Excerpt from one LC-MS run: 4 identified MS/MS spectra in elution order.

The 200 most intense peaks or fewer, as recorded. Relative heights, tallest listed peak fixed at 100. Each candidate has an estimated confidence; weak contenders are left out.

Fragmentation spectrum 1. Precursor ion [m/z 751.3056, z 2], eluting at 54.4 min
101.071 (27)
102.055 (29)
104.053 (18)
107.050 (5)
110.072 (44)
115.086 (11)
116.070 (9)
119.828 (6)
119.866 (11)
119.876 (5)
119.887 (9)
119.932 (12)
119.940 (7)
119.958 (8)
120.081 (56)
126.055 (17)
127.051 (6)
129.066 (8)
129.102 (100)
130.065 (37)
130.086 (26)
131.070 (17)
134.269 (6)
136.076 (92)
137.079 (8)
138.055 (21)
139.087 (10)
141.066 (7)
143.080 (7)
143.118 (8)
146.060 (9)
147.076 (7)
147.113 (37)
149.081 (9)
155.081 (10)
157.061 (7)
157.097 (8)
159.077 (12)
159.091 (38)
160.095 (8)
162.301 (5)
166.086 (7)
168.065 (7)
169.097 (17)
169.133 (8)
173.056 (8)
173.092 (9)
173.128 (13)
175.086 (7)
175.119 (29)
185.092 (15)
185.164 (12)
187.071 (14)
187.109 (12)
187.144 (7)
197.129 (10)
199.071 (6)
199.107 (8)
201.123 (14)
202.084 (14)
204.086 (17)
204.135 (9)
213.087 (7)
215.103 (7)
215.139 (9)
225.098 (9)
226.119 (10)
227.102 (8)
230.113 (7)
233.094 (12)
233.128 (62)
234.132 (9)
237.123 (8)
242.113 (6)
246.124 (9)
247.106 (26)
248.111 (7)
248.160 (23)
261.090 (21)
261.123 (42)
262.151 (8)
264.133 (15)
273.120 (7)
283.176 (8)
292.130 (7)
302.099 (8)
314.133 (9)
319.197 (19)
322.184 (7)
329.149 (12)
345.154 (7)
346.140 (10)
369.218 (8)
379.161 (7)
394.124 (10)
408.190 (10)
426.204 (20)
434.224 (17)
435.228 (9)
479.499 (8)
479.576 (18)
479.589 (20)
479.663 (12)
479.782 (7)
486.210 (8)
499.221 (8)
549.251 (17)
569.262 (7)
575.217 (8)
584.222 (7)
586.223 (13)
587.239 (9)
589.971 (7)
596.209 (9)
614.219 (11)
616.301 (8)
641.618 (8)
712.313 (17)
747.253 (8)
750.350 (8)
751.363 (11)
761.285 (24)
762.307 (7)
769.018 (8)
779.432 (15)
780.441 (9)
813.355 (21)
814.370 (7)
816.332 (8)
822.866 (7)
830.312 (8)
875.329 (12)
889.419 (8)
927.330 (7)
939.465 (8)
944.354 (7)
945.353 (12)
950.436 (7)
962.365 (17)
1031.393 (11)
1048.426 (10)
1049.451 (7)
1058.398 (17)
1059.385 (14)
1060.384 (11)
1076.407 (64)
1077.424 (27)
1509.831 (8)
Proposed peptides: {"MEESHFNSNPYF": 0.99}
PTMs: none
Termini: one end was not made by the enzyme
Identified fragments:
y1 +F: 166.086
y2 +Y: 329.149
y3 +P: 426.204
b2 +ME: 261.090
b5 +ESH: 614.219
b6 +F: 761.285
b7 +N: 875.329
b8 +S: 962.365
b9 +N: 1076.407
b10^2 +P: 587.239
y3-H2O: 408.190
b5-H2O: 596.209
b8-H2O: 944.354
b8-NH3: 945.353
b9-H2O: 1058.398
b9-NH3: 1059.385
a2: 233.094
int(SHFN): 486.210
immonium E: 102.055
immonium M: 104.053
immonium H: 110.072
immonium F: 120.081
immonium Y: 136.076
immonium Y isotope: 137.079
b9-NH3 isotope: 1060.384

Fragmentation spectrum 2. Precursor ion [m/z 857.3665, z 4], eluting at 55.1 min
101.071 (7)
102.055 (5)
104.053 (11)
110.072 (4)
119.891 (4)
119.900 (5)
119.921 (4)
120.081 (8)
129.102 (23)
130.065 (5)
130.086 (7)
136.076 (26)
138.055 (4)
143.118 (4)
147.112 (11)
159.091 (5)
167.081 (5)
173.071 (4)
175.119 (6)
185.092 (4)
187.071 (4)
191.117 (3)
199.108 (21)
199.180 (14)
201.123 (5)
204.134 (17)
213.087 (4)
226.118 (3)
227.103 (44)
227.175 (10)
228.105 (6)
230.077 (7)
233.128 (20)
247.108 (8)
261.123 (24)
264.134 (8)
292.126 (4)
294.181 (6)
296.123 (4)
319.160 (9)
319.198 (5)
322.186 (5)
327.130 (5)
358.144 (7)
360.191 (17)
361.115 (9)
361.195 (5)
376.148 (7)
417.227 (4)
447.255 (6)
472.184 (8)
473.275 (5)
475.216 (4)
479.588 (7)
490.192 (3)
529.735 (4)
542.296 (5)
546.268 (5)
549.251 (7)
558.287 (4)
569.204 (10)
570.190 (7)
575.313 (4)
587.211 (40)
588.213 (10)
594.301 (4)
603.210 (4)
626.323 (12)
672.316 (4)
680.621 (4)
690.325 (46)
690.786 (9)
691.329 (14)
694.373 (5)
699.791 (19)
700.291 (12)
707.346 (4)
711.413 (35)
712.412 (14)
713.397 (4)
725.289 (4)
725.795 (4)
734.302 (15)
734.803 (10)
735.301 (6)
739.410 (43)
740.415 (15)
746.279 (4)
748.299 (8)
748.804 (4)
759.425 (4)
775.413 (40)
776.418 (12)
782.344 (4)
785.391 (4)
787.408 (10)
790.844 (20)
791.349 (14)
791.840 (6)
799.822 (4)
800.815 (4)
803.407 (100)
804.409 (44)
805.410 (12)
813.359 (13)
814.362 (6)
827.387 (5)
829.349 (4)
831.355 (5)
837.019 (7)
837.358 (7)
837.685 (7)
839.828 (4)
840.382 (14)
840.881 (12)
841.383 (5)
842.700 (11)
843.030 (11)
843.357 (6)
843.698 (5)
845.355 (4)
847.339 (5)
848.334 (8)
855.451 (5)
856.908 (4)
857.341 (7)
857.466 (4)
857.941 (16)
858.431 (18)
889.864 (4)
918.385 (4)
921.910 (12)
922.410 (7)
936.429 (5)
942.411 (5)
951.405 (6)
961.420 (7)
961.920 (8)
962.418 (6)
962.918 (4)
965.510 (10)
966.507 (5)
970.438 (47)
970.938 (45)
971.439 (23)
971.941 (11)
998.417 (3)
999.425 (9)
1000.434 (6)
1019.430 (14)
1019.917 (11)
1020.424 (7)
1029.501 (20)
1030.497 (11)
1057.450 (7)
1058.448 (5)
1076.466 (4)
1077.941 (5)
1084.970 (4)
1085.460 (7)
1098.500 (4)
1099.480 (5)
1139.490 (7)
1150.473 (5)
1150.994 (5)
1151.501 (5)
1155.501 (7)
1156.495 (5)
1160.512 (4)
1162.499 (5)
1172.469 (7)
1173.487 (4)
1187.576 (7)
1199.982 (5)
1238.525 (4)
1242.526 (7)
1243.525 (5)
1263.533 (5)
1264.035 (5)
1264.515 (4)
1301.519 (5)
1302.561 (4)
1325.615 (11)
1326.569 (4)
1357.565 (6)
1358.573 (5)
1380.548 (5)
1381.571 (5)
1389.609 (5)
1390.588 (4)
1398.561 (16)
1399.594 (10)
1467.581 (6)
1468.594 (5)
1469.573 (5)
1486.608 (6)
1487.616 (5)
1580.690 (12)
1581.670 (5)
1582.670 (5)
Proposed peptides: {"RM[+15.9949]LESGLPEMNDPYVLS[+79.9663]PEDDDDHQKDGK": 0.99}
PTMs: oxidation on M2 and phosphorylation on S17
Identified fragments:
y1 +K: 147.112
y2 +G: 204.134
y3 +D: 319.160
y4 +K: 447.255
y5 +Q: 575.313
y9: 1057.450
y10 +D: 1172.469
y11 +E: 1301.519
y12 +P: 1398.561
y12^2: 699.791
y14^2 +LS[+79.9663]: 839.828
y17^2 +PYV: 1019.430
b3 +RM[+15.9949]L: 417.227
b4 +E: 546.268
b6 +SG: 690.325
b7 +L: 803.407
b9 +PE: 1029.501
b12 +MND: 1389.609
y1-H2O: 129.102
y1-NH3: 130.086
y5-NH3: 558.287
y12-H2O: 1380.548
y12-H2O^2: 690.786
y13-H3PO4: 1467.581
y13-H3PO4^2: 734.302
y14-H3PO4: 1580.690
y14-H3PO4^2: 790.844
y15-H3PO4^2: 840.382
y16-H3PO4^2: 921.910
y17-H3PO4^2: 970.438
y19-H3PO4^2: 1084.970
y22-H3PO4^2: 1263.533
b6-CH4SO: 626.323
b6-H2O: 672.316
b7-CH4SO: 739.410
b7-H2O: 785.391
b12-CH4SO: 1325.615
a7: 775.413
int(DP-CO): 185.092
int(PE-CO): 199.108
int(DP): 213.087
int(PE): 227.103
int(ND): 230.077
int(PY-CO): 233.128
int(PY): 261.123
int(NDP): 327.130
int(PEM): 358.144
int(PYV): 360.191
int(MND): 361.115
int(DPY): 376.148
int(PEMN): 472.184
int(PYVL): 473.275
int(DPYV): 475.216
int(NDPY): 490.192
int(PEMND): 587.211
immonium Q: 101.071
immonium E: 102.055
immonium M: 104.053
immonium H: 110.072
immonium Y: 136.076
int(PE) isotope: 228.105
int(PYV) isotope: 361.195
int(PEMND) isotope: 588.213
b6 isotope: 691.329
y12^2 isotope: 700.291
y13-H3PO4^2 isotope: 734.803
y13-H3PO4^2 2nd isotope: 735.301
b7-CH4SO isotope: 740.415
a7 isotope: 776.418
y14-H3PO4^2 isotope: 791.349
b7 isotope: 804.409
b7 2nd isotope: 805.410
y15-H3PO4^2 isotope: 840.881
y15-H3PO4^2 2nd isotope: 841.383
y16-H3PO4^2 isotope: 922.410
y17-H3PO4^2 isotope: 970.938
y17-H3PO4^2 2nd isotope: 971.439
y17-H3PO4^2 3rd isotope: 971.941
b9 isotope: 1030.497
y9 isotope: 1058.448
y22-H3PO4^2 isotope: 1264.035
y13-H3PO4 isotope: 1468.594

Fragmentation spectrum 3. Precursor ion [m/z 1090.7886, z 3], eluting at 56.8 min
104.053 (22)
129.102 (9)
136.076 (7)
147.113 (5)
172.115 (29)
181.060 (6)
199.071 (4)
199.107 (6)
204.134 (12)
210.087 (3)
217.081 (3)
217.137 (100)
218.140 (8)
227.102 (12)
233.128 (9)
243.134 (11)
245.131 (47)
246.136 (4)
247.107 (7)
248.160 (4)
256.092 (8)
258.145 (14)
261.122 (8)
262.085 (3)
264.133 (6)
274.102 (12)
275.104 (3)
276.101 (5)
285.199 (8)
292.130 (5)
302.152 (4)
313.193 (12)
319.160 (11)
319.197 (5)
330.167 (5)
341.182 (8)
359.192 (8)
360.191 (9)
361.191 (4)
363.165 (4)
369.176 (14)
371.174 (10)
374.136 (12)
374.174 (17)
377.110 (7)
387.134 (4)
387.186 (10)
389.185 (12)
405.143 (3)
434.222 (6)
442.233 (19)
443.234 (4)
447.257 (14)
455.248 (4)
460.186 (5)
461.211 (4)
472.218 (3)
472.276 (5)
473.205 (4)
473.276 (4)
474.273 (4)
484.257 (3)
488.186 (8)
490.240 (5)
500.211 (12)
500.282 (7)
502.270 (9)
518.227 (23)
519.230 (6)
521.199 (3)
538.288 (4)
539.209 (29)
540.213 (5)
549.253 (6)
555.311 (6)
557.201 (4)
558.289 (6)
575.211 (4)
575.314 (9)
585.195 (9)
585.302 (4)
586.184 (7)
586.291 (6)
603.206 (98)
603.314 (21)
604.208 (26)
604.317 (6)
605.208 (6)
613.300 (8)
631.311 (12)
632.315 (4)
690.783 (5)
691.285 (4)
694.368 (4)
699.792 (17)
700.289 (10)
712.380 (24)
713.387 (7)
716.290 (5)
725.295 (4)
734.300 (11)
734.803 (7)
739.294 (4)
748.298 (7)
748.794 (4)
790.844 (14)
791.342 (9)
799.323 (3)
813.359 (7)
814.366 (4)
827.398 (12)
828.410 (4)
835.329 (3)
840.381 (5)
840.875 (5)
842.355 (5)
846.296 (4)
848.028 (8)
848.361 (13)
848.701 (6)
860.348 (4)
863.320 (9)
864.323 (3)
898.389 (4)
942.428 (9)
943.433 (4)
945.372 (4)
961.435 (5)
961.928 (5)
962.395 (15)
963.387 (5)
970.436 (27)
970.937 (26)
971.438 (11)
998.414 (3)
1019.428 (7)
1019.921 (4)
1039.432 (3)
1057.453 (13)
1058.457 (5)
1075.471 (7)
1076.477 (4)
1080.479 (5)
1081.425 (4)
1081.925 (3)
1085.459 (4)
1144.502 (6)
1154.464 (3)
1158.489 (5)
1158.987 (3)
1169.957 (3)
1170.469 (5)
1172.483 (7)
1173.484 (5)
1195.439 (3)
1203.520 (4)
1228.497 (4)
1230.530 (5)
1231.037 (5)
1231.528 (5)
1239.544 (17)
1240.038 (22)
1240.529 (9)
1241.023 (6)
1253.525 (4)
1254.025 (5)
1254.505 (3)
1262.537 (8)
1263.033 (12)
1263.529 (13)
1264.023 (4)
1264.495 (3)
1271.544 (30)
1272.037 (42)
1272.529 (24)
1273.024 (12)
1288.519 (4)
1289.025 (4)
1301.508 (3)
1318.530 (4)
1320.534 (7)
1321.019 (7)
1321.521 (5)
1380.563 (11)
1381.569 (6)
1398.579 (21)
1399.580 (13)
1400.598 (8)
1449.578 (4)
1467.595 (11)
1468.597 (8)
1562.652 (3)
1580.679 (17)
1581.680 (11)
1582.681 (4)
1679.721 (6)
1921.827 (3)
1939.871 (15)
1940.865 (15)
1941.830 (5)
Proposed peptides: {"MLESGLPEM[+15.9949]NDPYVLS[+79.9663]PEDDDDHQKDGK": 0.99}
PTMs: oxidation on M9 and phosphorylation on S16
Identified fragments:
y1 +K: 147.113
y2 +G: 204.134
y3 +D: 319.160
y4 +K: 447.257
y5 +Q: 575.314
y6 +H: 712.380
y7 +D: 827.398
y8 +D: 942.428
y9 +D: 1057.453
y10 +D: 1172.483
y12 +PE: 1398.579
y12^2: 699.792
y17^2: 1019.428
y22^2: 1320.534
b2 +ML: 245.131
b3 +E: 374.174
b4 +S: 461.211
b5 +G: 518.227
b6 +L: 631.311
y1-H2O: 129.102
y5-NH3: 558.289
y6-H2O: 694.368
y9-H2O: 1039.432
y10-H2O: 1154.464
y12-H2O: 1380.563
y12-H2O^2: 690.783
y13-H3PO4: 1467.595
y13-H3PO4^2: 734.300
y14-H3PO4: 1580.679
y14-H3PO4^2: 790.844
y15-H3PO4^2: 840.381
y17-H3PO4: 1939.871
y17-H3PO4^2: 970.436
y20-H3PO4^2: 1158.489
y22-H3PO4^2: 1271.544
y22-CH4SO^2: 1288.519
b5-H2O: 500.211
b6-H2O: 613.300
a2: 217.137
a6: 603.314
int(ES-H2O): 199.071
int(PE-CO): 199.107
int(ES): 217.081
int(PE): 227.102
int(PY-CO): 233.128
int(LE): 243.134
int(ESG-H2O): 256.092
int(SGL): 258.145
int(PY): 261.122
int(M[+15.9949]N): 262.085
int(ESG): 274.102
int(LES): 330.167
int(PYV): 360.191
int(PEM[+15.9949]): 374.136
int(M[+15.9949]ND): 377.110
int(LESG): 387.186
int(PYVL): 473.276
int(PEM[+15.9949]ND): 603.206
immonium M: 104.053
immonium Y: 136.076
a2 isotope: 218.140
b2 isotope: 246.136
int(ESG) isotope: 275.104
b5 isotope: 519.230
int(PEM[+15.9949]ND) isotope: 604.208
a6 isotope: 604.317
int(PEM[+15.9949]ND) 2nd isotope: 605.208
b6 isotope: 632.315
y12-H2O^2 isotope: 691.285
y12^2 isotope: 700.289
y6 isotope: 713.387
y13-H3PO4^2 isotope: 734.803
y14-H3PO4^2 isotope: 791.342
y8 isotope: 943.433
y17-H3PO4^2 isotope: 970.937
y17-H3PO4^2 2nd isotope: 971.438
y17^2 isotope: 1019.921
y9 isotope: 1058.457
y20-H3PO4^2 isotope: 1158.987
y10 isotope: 1173.484
y22-H3PO4^2 isotope: 1272.037
y22-H3PO4^2 2nd isotope: 1272.529
y22-H3PO4^2 3rd isotope: 1273.024
y22-CH4SO^2 isotope: 1289.025
y12-H2O isotope: 1381.569
y12 isotope: 1399.580
y13-H3PO4 isotope: 1468.597
y14-H3PO4 isotope: 1581.680
y14-H3PO4 2nd isotope: 1582.681
y17-H3PO4 isotope: 1940.865

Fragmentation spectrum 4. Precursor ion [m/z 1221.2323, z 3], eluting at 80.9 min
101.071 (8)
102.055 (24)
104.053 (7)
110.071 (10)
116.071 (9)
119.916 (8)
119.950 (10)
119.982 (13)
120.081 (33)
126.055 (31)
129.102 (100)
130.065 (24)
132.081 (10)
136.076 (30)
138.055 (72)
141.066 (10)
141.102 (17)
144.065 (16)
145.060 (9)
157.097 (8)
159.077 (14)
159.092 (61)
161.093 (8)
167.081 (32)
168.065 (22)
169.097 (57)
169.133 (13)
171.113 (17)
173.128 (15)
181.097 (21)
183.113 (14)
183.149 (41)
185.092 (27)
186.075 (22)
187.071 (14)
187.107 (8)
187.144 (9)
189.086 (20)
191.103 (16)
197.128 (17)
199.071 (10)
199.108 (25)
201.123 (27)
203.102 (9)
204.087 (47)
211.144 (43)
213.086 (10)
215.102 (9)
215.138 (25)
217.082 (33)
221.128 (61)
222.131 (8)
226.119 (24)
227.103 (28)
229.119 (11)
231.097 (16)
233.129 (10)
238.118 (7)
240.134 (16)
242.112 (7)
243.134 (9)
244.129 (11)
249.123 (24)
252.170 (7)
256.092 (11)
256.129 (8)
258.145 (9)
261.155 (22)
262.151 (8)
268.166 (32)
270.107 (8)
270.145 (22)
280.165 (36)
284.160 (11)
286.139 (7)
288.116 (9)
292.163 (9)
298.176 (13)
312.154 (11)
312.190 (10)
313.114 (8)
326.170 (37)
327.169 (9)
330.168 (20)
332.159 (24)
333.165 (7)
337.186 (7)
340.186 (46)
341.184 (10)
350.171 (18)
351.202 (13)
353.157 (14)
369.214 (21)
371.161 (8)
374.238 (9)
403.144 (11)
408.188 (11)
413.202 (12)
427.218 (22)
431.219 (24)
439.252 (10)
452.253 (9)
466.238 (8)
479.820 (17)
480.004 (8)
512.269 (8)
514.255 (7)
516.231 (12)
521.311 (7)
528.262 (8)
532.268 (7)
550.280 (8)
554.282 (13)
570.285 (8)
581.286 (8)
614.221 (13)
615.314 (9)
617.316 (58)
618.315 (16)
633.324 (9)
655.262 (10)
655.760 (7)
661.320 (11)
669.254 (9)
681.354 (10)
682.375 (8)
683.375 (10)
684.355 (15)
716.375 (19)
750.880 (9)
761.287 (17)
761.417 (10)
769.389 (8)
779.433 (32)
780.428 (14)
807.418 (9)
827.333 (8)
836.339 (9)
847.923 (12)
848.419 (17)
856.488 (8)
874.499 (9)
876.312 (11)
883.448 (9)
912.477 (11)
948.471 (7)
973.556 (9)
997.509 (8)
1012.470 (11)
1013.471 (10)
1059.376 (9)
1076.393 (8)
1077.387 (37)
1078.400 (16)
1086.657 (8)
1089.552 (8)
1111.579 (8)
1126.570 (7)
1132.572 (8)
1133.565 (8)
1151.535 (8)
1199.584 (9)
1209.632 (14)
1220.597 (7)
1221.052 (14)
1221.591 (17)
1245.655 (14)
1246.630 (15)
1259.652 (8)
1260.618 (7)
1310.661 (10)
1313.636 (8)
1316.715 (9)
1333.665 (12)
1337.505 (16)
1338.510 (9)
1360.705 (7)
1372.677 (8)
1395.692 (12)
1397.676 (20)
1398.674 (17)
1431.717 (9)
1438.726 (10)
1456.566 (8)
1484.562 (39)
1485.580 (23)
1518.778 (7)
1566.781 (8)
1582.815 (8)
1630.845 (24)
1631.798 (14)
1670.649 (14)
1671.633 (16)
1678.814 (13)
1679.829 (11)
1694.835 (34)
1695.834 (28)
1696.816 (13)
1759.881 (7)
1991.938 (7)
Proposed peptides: {"MEESHFN[+0.9840]SNPYFWPSIPTVSGQIENTM[+15.9949]FINK": 0.85}
PTMs: deamidation on N7 and oxidation on M27
Identified fragments:
y2 +NK: 261.155
y3 +I: 374.238
y4 +F: 521.311
y6 +TM[+15.9949]: 769.389
y8 +EN: 1012.470
y12: 1397.676
y15 +PTV: 1694.835
y15^2: 847.923
y19^2: 1089.552
b5: 614.221
b6 +F: 761.287
b7 +N[+0.9840]: 876.312
b9 +SN: 1077.387
b11 +PY: 1337.505
b11^2: 669.254
b12 +F: 1484.562
b13 +W: 1670.649
y1-H2O: 129.102
y2-NH3: 244.129
y8-CH4SO: 948.471
y9-H2O^2: 554.282
y11-CH4SO: 1246.630
y12-CH4SO: 1333.665
y15-CH4SO: 1630.845
b9-H2O: 1059.376
immonium Q: 101.071
immonium E: 102.055
immonium M: 104.053
immonium H: 110.071
immonium F: 120.081
immonium Y: 136.076
immonium W: 159.092
y15^2 isotope: 848.419
y8 isotope: 1013.471
b11 isotope: 1338.510
y12 isotope: 1398.674
y15 isotope: 1695.834

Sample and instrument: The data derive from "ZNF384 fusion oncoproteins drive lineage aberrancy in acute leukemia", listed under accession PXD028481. Taxon: Homo sapiens. Cleaved with trypsin. Spectra were acquired by HCD fragmentation; the instrument was Q Exactive.